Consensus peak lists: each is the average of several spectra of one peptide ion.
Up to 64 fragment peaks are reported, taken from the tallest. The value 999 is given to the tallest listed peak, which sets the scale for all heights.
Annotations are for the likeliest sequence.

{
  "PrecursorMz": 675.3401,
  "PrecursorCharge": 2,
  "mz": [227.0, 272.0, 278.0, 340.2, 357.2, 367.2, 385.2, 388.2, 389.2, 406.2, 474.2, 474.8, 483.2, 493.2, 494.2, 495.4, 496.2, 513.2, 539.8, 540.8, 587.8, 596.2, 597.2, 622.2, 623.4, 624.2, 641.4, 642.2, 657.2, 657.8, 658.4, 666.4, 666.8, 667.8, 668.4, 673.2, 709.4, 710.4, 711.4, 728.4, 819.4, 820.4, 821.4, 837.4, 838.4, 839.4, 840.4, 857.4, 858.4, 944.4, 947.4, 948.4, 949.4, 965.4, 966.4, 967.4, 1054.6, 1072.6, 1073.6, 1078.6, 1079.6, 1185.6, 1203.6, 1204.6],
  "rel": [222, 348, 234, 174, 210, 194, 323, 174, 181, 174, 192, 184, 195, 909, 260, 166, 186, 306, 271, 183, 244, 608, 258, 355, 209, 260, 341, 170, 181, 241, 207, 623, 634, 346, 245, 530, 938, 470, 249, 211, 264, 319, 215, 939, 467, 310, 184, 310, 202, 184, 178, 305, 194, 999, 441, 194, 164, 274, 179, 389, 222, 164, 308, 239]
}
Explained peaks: 272.0 = b_3, 278.0 = y_2, 357.2 = a_4, 367.2 = b_4-H2O, 385.2 = b_4, 388.2 = y_3-H2O, 389.2 = y_3-NH3, 406.2 = y_3, 483.2 = y_8++, 493.2 = y_4, 494.2 = y_4 M+1, 496.2 = b_5-NH3, 513.2 = b_5, 539.8 = y_9++, 596.2 = y_10++, 622.2 = y_5, 641.4 = b_6, 666.4 = parent-H2O++, 709.4 = y_6, 710.4 = y_6 M+1, 728.4 = b_7, 819.4 = y_7-H2O, 837.4 = y_7, 838.4 = y_7 M+1, 857.4 = b_8, 858.4 = b_8 M+1, 944.4 = b_9, 947.4 = y_8-H2O, 965.4 = y_8, 966.4 = y_8 M+1, 1054.6 = b_10-H2O, 1072.6 = b_10, 1073.6 = b_10 M+1, 1078.6 = y_9, 1079.6 = y_9 M+1, 1185.6 = b_11-H2O, 1203.6 = b_11, 1204.6 = b_11 M+1
Best hit: SALLQQSESQMK, 0.99
Chemical formula: C55H96N16O21S
Backbone bonds with an ion: 10 of 11
Protein's organism: Danio rerio
Stretches of unproven order: S1-A2

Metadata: The sample was obtained from Danio rerio. The peptide ions were fragmented by CID. The fragment scans are low resolution (about ±0.5 m/z).